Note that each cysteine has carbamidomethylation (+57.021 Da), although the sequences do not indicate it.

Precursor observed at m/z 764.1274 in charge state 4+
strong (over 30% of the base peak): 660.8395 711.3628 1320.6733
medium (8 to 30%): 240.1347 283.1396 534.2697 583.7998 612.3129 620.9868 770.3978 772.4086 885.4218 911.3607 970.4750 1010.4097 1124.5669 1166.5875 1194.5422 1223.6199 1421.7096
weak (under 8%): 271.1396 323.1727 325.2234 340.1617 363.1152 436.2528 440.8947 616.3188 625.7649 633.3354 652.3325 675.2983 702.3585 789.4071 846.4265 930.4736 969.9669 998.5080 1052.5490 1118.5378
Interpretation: AIVGPWSHCWPANGVTPGPAIDHVEVMR
Match confidence: 90%
Not ruled out: n/a
Modified residues: only the fixed ones | Molecular formula: C137H205N39O37S2 | Monoisotopic mass: 3052.4800 Da | Share of listed intensity explained: 77% | Cleavages seen: 12 of 27 | Source protein: Xaa-Pro dipeptidyl-peptidase C-terminal domain-containing protein (NEMVEDRAFT_v1g136834, A7SXL0) | Location: 264-291 | Precursor neutral mass: 3052.480 Da
Marked peaks:
mz,ion
660.84,y12²⁺
1320.67,y12
711.36,y13²⁺
583.80,y10²⁺
612.31,y11²⁺
885.42,y7
770.40,y6
1194.54,b10
1166.59,y10
1223.62,y11
1421.71,y13
283.14,PAN internal
534.27,y4
340.16,PANG internal
702.36,y13-H2O²⁺
440.89,y12³⁺
789.41,y15²⁺
652.33,y12-NH3²⁺
633.34,y5
998.51,y8
930.47,y18²⁺
323.17,PGPA internal
436.25,PGPAI internal
846.43,y16²⁺
271.14,NGV internal

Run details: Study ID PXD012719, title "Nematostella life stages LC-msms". Sampled organism(s): Nematostella vectensis. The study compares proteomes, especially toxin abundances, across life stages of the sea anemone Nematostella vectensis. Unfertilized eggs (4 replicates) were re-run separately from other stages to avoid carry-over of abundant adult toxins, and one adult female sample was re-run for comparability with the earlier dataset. Protein cleavage by trypsin. Recorded with HCD fragmentation (instrument: Q Exactive).